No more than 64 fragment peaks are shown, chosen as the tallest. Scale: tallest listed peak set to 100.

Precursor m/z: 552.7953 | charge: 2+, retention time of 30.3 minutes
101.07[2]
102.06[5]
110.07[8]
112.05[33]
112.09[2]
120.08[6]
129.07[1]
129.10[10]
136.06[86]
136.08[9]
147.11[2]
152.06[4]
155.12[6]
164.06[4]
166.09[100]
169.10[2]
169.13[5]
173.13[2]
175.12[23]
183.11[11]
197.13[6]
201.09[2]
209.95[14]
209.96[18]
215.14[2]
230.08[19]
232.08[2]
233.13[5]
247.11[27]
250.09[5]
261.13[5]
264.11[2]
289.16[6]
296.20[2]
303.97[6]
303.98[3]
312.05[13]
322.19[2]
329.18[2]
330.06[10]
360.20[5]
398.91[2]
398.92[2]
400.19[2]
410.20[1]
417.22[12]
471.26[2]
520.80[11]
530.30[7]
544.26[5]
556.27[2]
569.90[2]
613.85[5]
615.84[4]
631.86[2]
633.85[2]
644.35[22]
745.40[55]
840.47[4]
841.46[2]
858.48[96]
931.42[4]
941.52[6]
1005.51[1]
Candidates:
  VM(ox)LTNIQNR | confident, 99%
Modified residues: oxidation on M2 | Theoretical neutral mass: 1103.5757 Da | Cleavages seen: 8 of 8 | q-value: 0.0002 | Protein: Tetratricopeptide repeat protein 7B (Ttc7b, E9Q6P5) | Taxon: Mus musculus | Neutral mass: 1103.576 Da
Assignments:
101.07[2] = immonium Q
102.06[5] = ?
110.07[8] = ?
112.05[33] = ?
112.09[2] = immonium R-NH3
120.08[6] = ?
129.07[1] = ?
129.10[10] = ?
136.06[86] = ?
136.08[9] = ?
147.11[2] = ?
152.06[4] = ?
155.12[6] = ?
164.06[4] = ?
166.09[100] = ?
169.10[2] = ?
169.13[5] = ?
173.13[2] = ?
175.12[23] = y(1)
183.11[11] = b(2)-CH4SO
197.13[6] = ?
201.09[2] = ?
209.95[14] = ?
209.96[18] = ?
215.14[2] = ?
230.08[19] = ?
232.08[2] = ?
233.13[5] = ?
247.11[27] = b(2)
250.09[5] = ?
261.13[5] = ?
264.11[2] = ?
289.16[6] = y(2)
296.20[2] = b(3)-CH4SO
303.97[6] = ?
303.98[3] = ?
312.05[13] = ?
322.19[2] = ?
329.18[2] = internal-LTN
330.06[10] = ?
360.20[5] = b(3)
398.91[2] = ?
398.92[2] = ?
400.19[2] = y(3)-NH3
410.20[1] = ?
417.22[12] = y(3)
471.26[2] = ?
520.80[11] = parent-CH4SO²⁺
530.30[7] = y(4)
544.26[5] = ?
556.27[2] = ?
569.90[2] = ?
613.85[5] = ?
615.84[4] = ?
631.86[2] = ?
633.85[2] = ?
644.35[22] = y(5)
745.40[55] = y(6)
840.47[4] = y(7)-H2O
841.46[2] = ?
858.48[96] = y(7)
931.42[4] = ?
941.52[6] = y(8)-CH4SO
1005.51[1] = y(8)

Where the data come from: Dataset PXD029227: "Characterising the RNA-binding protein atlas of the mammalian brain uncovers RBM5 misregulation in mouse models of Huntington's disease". Source organism: Mus musculus. The sample: material: brain hemisphere dissociated cells; genotype: wild type (R6/2 littermate); treatment: not cross-linked; extract: oligo(dT) pull-down of RNA-bound peptides; method: Q Exactive HF, C18 nanoLC, DDA. Proteolysis: trypsin. Frag. method: HCD.